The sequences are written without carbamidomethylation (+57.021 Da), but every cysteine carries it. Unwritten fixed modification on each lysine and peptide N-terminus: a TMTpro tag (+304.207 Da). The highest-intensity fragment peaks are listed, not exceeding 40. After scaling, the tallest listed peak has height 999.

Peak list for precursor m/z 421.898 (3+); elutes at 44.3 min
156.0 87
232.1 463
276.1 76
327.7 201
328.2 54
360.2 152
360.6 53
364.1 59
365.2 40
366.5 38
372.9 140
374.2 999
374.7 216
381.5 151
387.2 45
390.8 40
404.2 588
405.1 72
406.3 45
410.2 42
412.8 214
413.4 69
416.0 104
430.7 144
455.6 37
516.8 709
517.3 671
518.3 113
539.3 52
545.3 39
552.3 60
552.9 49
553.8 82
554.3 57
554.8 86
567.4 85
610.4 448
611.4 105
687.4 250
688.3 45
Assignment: AYAHLGDGR
Reliability: firm, 99%
Competing matches: -
Bonds covered: 6 of 8
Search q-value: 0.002
Species: Streptomyces formicae
Residues the ladder does not order: A1-Y2, G6-D7
Explained peaks: {"374.2": "b4^2", "516.8": "b7^2", "517.3": "y5", "404.2": "y4", "232.1": "y2", "610.4": "b3", "327.7": "y6^2", "430.7": "b5^2", "518.3": "y5 M+1", "611.4": "b3 M+1", "416.0": "precursor-H2O^3", "405.1": "y4 M+1", "539.3": "b2", "387.2": "y4-NH3", "545.3": "b8^2"}

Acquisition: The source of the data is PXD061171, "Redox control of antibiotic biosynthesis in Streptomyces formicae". Sample organism: Streptomyces formicae. The sample: material: whole-cell biomass; medium: SFM agar; time: 5 days growth. Protease for the digest: trypsin. Instrument: Orbitrap Eclipse, CID. Fragments were measured at unit resolution, so match them within 0.5 m/z.